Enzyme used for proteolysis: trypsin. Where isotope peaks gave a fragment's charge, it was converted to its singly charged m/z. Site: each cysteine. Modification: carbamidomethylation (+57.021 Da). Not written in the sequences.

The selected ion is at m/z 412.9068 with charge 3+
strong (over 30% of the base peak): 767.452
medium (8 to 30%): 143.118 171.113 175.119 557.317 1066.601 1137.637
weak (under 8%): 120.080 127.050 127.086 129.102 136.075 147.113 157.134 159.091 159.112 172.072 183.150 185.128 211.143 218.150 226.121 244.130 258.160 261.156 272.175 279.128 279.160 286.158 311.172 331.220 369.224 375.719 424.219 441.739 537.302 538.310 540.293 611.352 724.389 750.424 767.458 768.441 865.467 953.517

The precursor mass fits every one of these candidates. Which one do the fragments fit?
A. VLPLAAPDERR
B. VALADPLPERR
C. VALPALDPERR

Answer: B
The counts of b and y ions that match are 3 for A, 10 for B and 8 for C.

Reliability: secure, 99%
Peaks accounted for:
y1 175.119
y2 331.220
y4 557.317
y4++ 279.160
y6 767.452
y7++ 441.739
y8 953.517
y9 1066.601
y10 1137.637
b2 171.113
y4-NH3 540.293
y6-NH3 750.424
y6-NH3++ 375.719
a2 143.118
int. AL-CO 157.134
int. PL-CO 183.150
int. AL 185.128
int. PL 211.143